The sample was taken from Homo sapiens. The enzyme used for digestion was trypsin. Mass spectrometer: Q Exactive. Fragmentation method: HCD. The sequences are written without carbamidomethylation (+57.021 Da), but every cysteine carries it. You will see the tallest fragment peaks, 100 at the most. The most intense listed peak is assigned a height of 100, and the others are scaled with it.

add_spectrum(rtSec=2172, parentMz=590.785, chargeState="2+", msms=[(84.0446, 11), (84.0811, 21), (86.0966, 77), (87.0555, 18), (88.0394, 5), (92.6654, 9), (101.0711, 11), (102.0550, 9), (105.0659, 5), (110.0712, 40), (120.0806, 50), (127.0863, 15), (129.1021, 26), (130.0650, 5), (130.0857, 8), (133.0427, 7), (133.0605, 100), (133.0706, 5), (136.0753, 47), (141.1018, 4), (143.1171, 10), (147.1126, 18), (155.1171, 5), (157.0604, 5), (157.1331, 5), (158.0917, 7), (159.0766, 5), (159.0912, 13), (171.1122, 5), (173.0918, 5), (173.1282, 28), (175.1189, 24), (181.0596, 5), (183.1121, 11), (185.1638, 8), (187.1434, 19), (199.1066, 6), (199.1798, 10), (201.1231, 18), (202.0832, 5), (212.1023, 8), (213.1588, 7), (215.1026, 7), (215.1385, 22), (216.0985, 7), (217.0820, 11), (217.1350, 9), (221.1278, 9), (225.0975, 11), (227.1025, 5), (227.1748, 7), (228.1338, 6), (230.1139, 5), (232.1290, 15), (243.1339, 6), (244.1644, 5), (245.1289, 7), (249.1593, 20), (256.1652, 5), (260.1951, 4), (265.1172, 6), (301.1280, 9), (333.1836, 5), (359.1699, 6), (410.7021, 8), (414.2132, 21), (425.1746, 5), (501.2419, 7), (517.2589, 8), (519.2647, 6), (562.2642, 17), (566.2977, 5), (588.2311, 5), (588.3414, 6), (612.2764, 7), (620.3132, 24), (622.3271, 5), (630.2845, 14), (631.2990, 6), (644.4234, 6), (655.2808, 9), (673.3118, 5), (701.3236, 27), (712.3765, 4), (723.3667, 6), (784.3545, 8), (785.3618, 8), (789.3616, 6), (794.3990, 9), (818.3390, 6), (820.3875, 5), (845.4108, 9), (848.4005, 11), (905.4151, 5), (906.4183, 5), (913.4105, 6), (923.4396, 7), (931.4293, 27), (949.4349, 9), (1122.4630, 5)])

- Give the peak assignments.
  [(84.04, "immonium E-H2O"), (86.10, "immonium L/I"), (87.06, "immonium N"), (102.06, "immonium E"), (110.07, "immonium H"), (120.08, "immonium F"), (133.06, "y1+"), (136.08, "immonium Y"), (215.10, "y2-NH3+"), (232.13, "y2+"), (249.16, "a2+"), (414.21, "b3+"), (425.17, "HSEA internal"), (501.24, "b4+"), (612.28, "b5-H2O+"), (630.28, "b5+"), (701.32, "b6+"), (848.40, "b7+"), (931.43, "b8-H2O+"), (949.43, "b8+")]

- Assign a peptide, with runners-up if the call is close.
  LYHSEAFTVN 99%

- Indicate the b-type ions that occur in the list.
  b3, b4, b5, b6, b7 and b8.

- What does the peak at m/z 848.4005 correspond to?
  The m/z 848.4005 peak is b7+, meaning the first 7 residues (LYHSEAF), charge 1+.

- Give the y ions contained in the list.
  y1 and y2.